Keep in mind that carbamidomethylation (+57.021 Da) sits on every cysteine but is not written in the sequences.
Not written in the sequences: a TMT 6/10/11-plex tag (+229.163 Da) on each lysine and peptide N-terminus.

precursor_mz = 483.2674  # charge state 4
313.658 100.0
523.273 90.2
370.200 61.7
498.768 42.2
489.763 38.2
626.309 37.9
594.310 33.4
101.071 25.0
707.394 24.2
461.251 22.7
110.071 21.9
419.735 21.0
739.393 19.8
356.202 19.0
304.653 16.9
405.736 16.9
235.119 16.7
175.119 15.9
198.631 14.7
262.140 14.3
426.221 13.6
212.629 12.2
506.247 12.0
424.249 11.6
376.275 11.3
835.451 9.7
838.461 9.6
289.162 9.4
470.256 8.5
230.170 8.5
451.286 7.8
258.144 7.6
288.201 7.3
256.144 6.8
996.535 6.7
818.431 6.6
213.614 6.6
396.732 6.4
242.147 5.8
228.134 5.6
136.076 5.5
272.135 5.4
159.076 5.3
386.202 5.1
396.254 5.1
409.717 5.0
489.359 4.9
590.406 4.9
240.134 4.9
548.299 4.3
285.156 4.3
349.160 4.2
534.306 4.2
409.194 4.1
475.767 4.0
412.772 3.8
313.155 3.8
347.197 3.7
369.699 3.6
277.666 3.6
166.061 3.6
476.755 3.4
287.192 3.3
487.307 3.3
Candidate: GHSDLVTGVQLAPHNR
Match probability: 99%
Modified residues: only the fixed ones | Chemical formula: C80[13C]4H137N26[15N]O25 | Theoretical neutral mass: 1929.0383 Da | Precursor mass error: +1.1 ppm | Intensity explained: 85% | Backbone bonds with an ion: 15 of 15 | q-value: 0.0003 | Observed mass: 1929.040 Da | Order not shown by the fragments: none
Assignments: 101.071 is imm. Q, 110.071 is imm. H, 159.076 is internal TG, 175.119 is y1, 212.629 is b2^2, 213.614 is y3^2, 228.134 is internal VQ, 230.170 is tag ion, 235.119 is internal PH, 240.134 is internal VTG-H2O, 242.147 is internal QL, 256.144 is b3^2, 258.144 is internal VTG, 262.140 is y4^2, 272.135 is y2-NH3, 285.156 is internal GVQ, 287.192 is b1, 289.162 is y2, 304.653 is b4-H2O^2, 313.658 is b4^2, 349.160 is internal PHN, 370.200 is b5^2, 386.202 is internal TGVQ, 396.254 is a2, 409.194 is y3-NH3, 409.717 is y7-NH3^2, 419.735 is b6^2, 424.249 is b2, 426.221 is y3, 461.251 is b7-H2O^2, 470.256 is b7^2, 489.763 is b8-H2O^2, 498.768 is b8^2, 506.247 is y4-NH3, 523.273 is y4, 548.299 is b9^2, 594.310 is y5, 626.309 is b4, 707.394 is y6, 739.393 is b5, 818.431 is y7-NH3, 835.451 is y7, 838.461 is b6, 996.535 is b8

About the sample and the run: The sample was prepared from Gallus gallus. Conditions of this sample: strain: specific-pathogen-free chicken; material: bursa of Fabricius; fraction: 5. Peptides were produced with trypsin as the protease. Precursors were fragmented using HCD; instrument: Q Exactive Plus.